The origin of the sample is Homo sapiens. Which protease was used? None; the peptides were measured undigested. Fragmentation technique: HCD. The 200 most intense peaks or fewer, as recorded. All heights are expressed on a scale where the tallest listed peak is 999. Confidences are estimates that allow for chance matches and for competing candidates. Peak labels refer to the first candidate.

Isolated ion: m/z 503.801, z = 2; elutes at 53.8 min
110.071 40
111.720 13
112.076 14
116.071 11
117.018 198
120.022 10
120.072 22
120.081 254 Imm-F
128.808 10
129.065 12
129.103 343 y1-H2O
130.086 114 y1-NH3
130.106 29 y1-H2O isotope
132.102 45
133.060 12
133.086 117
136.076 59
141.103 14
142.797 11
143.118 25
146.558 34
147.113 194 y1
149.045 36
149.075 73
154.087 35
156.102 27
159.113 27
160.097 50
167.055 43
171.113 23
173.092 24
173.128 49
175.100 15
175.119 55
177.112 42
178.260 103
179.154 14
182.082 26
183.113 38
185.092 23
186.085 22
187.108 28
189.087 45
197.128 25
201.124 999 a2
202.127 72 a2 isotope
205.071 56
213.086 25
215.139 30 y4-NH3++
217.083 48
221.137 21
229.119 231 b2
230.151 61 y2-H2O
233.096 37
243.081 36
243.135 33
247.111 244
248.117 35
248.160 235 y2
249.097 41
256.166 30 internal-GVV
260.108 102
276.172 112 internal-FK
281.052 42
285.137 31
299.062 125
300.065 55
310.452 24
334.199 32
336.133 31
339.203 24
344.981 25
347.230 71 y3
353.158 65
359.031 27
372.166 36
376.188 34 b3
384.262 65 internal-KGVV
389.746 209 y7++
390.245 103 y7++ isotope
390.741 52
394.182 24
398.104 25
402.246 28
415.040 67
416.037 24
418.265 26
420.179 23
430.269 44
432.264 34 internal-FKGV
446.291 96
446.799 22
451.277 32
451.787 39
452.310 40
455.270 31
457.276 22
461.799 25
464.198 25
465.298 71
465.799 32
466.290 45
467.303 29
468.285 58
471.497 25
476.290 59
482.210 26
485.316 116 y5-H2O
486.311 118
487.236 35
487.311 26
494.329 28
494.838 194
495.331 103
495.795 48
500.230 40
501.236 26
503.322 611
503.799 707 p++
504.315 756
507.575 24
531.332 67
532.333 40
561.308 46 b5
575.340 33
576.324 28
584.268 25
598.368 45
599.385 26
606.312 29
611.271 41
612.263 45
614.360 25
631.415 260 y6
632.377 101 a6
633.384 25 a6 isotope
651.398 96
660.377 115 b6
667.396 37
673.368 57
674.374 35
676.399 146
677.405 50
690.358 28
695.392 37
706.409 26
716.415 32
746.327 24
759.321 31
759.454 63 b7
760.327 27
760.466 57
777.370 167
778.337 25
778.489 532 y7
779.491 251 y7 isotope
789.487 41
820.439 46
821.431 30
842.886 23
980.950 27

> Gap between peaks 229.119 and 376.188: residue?
Spacing 147.069 -> phenylalanine (F), residue mass 147.068.

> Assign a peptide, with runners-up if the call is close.
DIFKGVVTK
How sure: 0.99

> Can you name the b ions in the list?
b2, b3, b5, b6 and b7.

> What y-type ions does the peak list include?
y1, y2, y3, y6 and y7.